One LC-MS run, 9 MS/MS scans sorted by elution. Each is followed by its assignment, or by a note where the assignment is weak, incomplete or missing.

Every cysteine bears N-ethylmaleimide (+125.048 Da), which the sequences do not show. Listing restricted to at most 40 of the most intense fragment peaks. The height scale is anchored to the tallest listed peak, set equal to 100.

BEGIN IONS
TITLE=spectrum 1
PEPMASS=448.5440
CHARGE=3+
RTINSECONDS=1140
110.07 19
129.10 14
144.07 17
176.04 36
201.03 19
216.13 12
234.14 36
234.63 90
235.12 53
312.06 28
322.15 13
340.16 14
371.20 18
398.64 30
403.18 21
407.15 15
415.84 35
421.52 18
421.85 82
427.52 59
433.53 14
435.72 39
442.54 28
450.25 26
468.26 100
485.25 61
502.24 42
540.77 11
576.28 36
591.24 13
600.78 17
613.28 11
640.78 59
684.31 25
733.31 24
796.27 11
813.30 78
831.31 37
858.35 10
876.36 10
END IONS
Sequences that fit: unknown

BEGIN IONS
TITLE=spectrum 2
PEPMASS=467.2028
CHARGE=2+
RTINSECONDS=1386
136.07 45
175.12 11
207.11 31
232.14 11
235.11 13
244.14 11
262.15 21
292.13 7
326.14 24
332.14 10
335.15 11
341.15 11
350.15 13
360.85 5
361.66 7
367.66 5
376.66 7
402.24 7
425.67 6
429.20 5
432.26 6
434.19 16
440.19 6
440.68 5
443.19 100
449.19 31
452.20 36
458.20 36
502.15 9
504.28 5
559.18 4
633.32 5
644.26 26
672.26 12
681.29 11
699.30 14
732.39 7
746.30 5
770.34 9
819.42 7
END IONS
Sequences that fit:
#1 YAGADGLSR, carrying an aluminium ion in place of three protons (+23.958 Da) at an undetermined site (confidence 90%)
Peak assignments: 136.07 imm. Y | 175.12 y1 | 207.11 a2 | 235.11 b2 | 244.14 y2-H2O | 262.15 y2 | 292.13 b3 | 341.15 y7-H2O^2 | 350.15 y7^2 | 376.66 y8-H2O^2 | 432.26 y4 | 458.20 precursor-H2O^2 | 502.15 b5 | 559.18 b6 | 644.26 a7 | 672.26 b7 | 681.29 y7-H2O | 699.30 y7 | 770.34 y8

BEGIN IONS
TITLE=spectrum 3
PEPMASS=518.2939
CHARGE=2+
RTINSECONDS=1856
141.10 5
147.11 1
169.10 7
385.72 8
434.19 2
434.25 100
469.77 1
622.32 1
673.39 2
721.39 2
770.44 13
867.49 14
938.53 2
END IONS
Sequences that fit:
#1 PAPPAVEQVK (confidence 99%)
Peak assignments: 141.10 a2 | 147.11 y1 | 169.10 b2 | 385.72 y7^2 | 434.25 y8^2 | 469.77 y9^2 | 622.32 internal-PPAVEQ | 673.39 y6 | 770.44 y7 | 867.49 y8 | 938.53 y9

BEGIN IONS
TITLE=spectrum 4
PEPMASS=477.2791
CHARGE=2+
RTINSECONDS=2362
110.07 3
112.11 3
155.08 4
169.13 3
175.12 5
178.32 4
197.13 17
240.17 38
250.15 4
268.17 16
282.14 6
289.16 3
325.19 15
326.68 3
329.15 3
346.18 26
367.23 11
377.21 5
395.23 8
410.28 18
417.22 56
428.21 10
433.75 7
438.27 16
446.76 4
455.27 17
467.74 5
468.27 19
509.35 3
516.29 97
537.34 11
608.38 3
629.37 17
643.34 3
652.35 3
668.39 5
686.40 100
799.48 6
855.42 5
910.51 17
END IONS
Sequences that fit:
#1 AT[Dehydrated]IGIVAGGGR (confidence 90%)
Peak assignments: 155.08 b2 | 169.13 internal-T[Dehydrated]I-CO | 175.12 y1 | 197.13 internal-T[Dehydrated]I | 240.17 a3 | 250.15 b3-H2O | 268.17 b3 | 289.16 y3 | 325.19 b4 | 346.18 y4 | 367.23 internal-T[Dehydrated]IGI | 410.28 a5 | 417.22 y5 | 438.27 b5 | 468.27 precursor-H2O^2 | 509.35 a6 | 516.29 y6 | 537.34 b6 | 608.38 b7 | 629.37 y7 | 686.40 y8 | 799.48 y9

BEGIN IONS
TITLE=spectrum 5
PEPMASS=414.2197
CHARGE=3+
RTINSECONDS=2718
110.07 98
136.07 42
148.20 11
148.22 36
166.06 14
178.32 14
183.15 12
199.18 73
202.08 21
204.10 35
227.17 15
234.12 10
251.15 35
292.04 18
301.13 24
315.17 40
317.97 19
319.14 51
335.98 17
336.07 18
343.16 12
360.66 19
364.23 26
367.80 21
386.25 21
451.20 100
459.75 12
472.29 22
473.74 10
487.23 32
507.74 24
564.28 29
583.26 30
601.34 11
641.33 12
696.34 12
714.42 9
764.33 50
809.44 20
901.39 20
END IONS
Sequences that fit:
#1 ILIHYNPAHY (confidence 99%)
Peak assignments: 110.07 imm. H | 136.07 imm. Y | 199.18 a2 | 227.17 b2 | 251.15 internal-IH | 301.13 y2-H2O | 319.14 y2 | 364.23 internal-LIH | 451.20 y7^2 | 487.23 y4 | 507.74 y8^2 | 564.28 y9^2 | 764.33 y6 | 901.39 y7

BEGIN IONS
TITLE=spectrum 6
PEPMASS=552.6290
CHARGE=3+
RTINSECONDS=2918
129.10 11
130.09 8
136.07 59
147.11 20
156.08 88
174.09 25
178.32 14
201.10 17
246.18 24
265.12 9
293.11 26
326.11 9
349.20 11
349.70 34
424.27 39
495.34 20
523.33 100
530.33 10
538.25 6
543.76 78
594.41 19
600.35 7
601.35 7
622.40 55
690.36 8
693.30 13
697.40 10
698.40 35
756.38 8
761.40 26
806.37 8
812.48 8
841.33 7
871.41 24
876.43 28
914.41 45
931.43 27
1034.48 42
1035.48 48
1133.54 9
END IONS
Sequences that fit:
#1 RGPLVVYN[Ammonia-loss]EDNGIVK (confidence 75%)
#2 something else (confidence 25%)
Peak assignments: 129.10 y1-H2O | 130.09 y1-NH3 | 136.07 imm. Y | 147.11 y1 | 246.18 y2 | 424.27 b4 | 495.34 a5 | 523.33 b5 | 530.33 y5 | 594.41 a6 | 622.40 b6 | 756.38 y7-H2O | 871.41 y8 | 1034.48 y9 | 1035.48 y9 M+1 | 1133.54 y10

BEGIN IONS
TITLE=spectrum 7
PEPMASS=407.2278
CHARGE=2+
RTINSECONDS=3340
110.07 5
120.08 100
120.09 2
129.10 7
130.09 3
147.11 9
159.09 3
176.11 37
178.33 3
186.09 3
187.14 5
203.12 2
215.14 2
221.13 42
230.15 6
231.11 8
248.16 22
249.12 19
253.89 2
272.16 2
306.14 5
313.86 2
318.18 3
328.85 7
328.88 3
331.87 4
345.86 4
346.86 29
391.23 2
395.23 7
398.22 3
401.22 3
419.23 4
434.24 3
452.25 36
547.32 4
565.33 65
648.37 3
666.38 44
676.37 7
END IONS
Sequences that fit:
#1 FTIGFTK (confidence 99%)
Peak assignments: 120.08 imm. F | 129.10 y1-H2O | 130.09 y1-NH3 | 147.11 y1 | 187.14 internal-TI-CO | 215.14 internal-TI | 221.13 a2 | 230.15 y2-H2O | 231.11 b2-H2O | 248.16 y2 | 249.12 b2 | 272.16 internal-TIG | 306.14 internal-GFT | 318.18 internal-IGF | 391.23 a4 | 395.23 y3 | 398.22 precursor-H2O^2 | 401.22 b4-H2O | 419.23 b4 | 434.24 y4-H2O | 452.25 y4 | 547.32 y5-H2O | 565.33 y5 | 648.37 y6-H2O | 666.38 y6

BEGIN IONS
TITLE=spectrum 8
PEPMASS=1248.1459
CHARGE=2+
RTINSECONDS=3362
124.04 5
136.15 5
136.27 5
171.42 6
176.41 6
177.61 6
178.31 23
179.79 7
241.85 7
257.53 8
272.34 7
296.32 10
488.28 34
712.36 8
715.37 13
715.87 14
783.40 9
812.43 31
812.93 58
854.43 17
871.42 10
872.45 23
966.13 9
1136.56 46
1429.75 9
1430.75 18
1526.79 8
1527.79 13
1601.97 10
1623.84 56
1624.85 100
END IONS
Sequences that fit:
#1 TNLTAAATGAPPPPVPPAPAANAN[Deamidated]GGAK (confidence 40%)
#2 TNLTAAATGAPPPPVPPAPAAN[Deamidated]ANGGAK (confidence 15%)
#3 something else (confidence 45%)
The doubt is over which residue is modified.
Peak assignments for the leading candidate: 488.28 internal-PPPPV | 715.37 y16^2 | 715.87 y16^2 M+1 | 783.40 b9-H2O | 812.43 y18^2 | 812.93 y18^2 M+1 | 854.43 b10-H2O | 871.42 y10 | 872.45 b10 | 1136.56 y13 | 1429.75 y16 | 1526.79 y17 | 1527.79 y17 M+1 | 1623.84 y18 | 1624.85 b18

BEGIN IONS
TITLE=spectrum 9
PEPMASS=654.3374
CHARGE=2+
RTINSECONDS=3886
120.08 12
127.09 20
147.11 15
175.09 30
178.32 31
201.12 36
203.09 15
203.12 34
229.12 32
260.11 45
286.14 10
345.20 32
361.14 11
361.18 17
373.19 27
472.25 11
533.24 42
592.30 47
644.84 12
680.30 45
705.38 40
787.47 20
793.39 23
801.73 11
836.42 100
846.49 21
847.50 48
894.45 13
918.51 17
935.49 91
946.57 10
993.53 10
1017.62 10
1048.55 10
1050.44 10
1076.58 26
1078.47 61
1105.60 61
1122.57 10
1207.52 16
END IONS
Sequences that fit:
#1 AMGLVMLGTASEK (confidence 99%)
Peak assignments: 147.11 y1 | 175.09 a2 | 203.09 b2 | 260.11 b3 | 345.20 a4 | 373.19 b4 | 472.25 b5 | 592.30 y6 | 705.38 y7 | 836.42 y8 | 935.49 y9 | 1105.60 y11

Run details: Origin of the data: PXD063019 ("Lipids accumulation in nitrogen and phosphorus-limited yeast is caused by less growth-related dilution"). Species listed for the study: Yarrowia lipolytica and Rhodotorula toruloides. Sample conditions: strain: IFO0880; material: cells; method: label-free data-dependent acquisition, Orbitrap Fusion Lumos. Proteins were proteolysed with trypsin. MS/MS fragmentation: HCD.